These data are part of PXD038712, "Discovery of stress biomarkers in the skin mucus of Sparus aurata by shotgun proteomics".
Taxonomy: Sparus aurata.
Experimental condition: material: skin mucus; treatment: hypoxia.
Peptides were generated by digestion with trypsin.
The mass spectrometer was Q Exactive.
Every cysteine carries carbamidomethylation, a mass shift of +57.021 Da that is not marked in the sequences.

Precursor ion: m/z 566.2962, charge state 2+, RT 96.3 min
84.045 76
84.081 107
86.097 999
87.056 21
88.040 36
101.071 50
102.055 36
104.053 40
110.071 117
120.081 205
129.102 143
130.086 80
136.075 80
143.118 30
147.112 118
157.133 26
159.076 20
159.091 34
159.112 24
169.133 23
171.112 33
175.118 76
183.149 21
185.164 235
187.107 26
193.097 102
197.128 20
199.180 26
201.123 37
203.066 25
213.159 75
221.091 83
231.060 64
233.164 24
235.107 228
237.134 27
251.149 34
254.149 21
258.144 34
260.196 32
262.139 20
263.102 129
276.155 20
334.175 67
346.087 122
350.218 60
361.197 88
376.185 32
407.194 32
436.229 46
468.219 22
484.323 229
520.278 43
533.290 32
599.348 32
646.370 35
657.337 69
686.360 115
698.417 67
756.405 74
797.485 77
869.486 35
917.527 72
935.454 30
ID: DFIVHLMEK
Match confidence: 99%
Elemental formula: C52H82N12O14S
Monoisotopic mass: 1130.5794 Da
Mass error: -1.4 ppm
Matched intensity: 61%
Bonds covered: 7 of 8
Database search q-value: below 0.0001
Species: Sparus aurata
Observed mass: 1130.578 Da
Order taken from the database: D1-F2
Peak labels: 147.112 -> y1+ +K, 276.155 -> y2+ +E, 407.194 -> y3+ +M, 520.278 -> y4+ +L, 657.337 -> y5+ +H, 756.405 -> y6+ +V, 869.486 -> y7+ +I, 263.102 -> b2+ +DF, 376.185 -> b3+ +I, 129.102 -> y1-H2O+, 130.086 -> y1-NH3+, 258.144 -> y2-H2O+, 88.040 -> a1+, 235.107 -> a2+, 185.164 -> int. IV-CO, 213.159 -> int. IV, 237.134 -> int. VH, 251.149 -> int. HL, 350.218 -> int. IVH, 84.045 -> immonium E-H2O, 84.081 -> immonium K-NH3, 86.097 -> immonium L/I, 102.055 -> immonium E, 104.053 -> immonium M, 110.071 -> immonium H, 120.081 -> immonium F
Probable second peptide in the scan: GYIVVDPVLR (2+), giving 175.118 -> y1+, 221.091 -> b2+, 334.175 -> b3+, 484.323 -> y4+, 599.348 -> y5+, 698.417 -> y6+, 797.485 -> y7+